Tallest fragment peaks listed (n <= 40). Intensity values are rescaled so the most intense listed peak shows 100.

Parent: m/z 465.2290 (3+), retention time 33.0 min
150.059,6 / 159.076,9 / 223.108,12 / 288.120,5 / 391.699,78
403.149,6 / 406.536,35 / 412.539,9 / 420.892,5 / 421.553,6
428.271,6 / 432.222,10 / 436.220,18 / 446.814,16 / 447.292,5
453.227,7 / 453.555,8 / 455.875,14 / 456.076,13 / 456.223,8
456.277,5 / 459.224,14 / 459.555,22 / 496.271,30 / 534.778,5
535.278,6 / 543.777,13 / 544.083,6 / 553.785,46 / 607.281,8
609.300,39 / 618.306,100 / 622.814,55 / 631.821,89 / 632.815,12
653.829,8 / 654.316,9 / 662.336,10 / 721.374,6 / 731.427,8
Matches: {"SAEDKAAAERSKM": 0.99}
Molecular formula: C55H96N18O22S
Calculated monoisotopic mass: 1392.6667 Da
Precursor error: -1.1 ppm
From protein: Guanine nucleotide-binding protein G(i) subunit alpha-2 (GNAI2, P04899)
Neutral mass: 1392.665 Da
Order taken from the database: A8-K12
Matched peaks: 150.059 (y(1)) | 721.374 (y(6)) | 432.222 (y(8)++) | 496.271 (y(9)++) | 553.785 (y(10)++) | 618.306 (y(11)++) | 412.539 (y(11)+++) | 653.829 (y(12)++) | 436.220 (y(12)+++) | 159.076 (b(2)) | 288.120 (b(3)) | 403.149 (b(4)) | 622.814 (b(12)++) | 609.300 (y(11)-H2O++) | 459.224 (prec-H2O+++) | 459.555 (prec-NH3+++)

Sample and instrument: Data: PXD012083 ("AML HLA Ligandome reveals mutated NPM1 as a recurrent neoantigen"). The sample was obtained from Homo sapiens. The peptides were measured without protease digestion. Fragment ions were generated by CID.